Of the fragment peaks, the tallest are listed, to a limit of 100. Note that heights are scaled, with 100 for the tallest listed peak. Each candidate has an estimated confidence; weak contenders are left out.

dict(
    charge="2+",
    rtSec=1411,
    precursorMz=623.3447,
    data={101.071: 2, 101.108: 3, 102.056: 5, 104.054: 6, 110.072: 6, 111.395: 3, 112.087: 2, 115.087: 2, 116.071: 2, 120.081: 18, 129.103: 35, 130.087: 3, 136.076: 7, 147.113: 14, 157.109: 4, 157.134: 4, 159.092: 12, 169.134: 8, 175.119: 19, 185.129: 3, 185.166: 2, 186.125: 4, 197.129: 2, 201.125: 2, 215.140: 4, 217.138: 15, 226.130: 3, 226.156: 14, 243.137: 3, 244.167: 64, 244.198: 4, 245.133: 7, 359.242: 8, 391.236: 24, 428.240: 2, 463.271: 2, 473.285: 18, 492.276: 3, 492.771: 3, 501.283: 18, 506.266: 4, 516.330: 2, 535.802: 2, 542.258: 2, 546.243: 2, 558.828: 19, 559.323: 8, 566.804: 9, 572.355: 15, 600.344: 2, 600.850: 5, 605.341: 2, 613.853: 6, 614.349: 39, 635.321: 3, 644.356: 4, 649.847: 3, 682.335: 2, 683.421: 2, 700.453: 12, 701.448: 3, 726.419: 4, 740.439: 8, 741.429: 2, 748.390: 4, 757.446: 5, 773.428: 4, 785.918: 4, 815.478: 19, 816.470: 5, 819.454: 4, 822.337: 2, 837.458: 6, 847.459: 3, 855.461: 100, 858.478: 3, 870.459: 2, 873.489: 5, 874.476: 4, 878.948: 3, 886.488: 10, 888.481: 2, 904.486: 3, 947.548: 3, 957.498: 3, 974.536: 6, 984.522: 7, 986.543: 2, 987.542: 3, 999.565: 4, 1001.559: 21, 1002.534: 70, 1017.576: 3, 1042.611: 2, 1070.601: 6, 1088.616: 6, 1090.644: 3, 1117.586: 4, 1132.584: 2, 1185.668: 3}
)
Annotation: 147.113 is y1, 244.167 is y2, 391.236 is y3, 506.266 is y4, 748.390 is y6, 847.459 is y7, 558.828 is y9++, 243.137 is b2, 740.439 is b6, 855.461 is b7, 428.240 is b7++, 1002.534 is b8, 129.103 is y1-H2O, 130.087 is y1-NH3, 226.156 is y2-H2O, 986.543 is y8-NH3, 837.458 is b7-H2O, 984.522 is b8-H2O, 492.771 is b8-H2O++, 102.056 is a1, 215.140 is a2, 974.536 is a8, 614.349 is p-H2O++, 101.108 is immonium K, 112.087 is immonium R-NH3, 120.081 is immonium F, 987.542 is y8-NH3 M+1
Peptide call: EIRVIEDFPK (confidence 90%)
Elemental formula: C57H92N14O17 | Bonds covered: 8 of 9 | Protein: Adenine phosphoribosyltransferase (apt, A0A8S0XBW3) | Species: Acididesulfobacillus acetoxydans | Measured neutral mass: 1244.675 Da | Order not fixed by the main ion series: I5-E6
Probably co-isolated: LMWDKVGIQR [z=2] - 175.119 is y1, 245.133 is b2, 473.285 is y4, 546.243 is b4, 572.355 is y5, 700.453 is y6, 815.478 is y7, 1001.559 is y8

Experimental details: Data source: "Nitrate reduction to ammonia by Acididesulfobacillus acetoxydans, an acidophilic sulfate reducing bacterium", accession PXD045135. The material is from Acididesulfobacillus acetoxydans. The sample: strain: DSM 29876; material: cells; medium: anoxic basal medium with glycerol and yeast extract; time: mid-exponential phase; treatment: sulfate as electron acceptor (20 mM sulfate). Cleavage enzyme: trypsin. The fragmentation method was HCD, and the measurements were made on Orbitrap Exploris 480.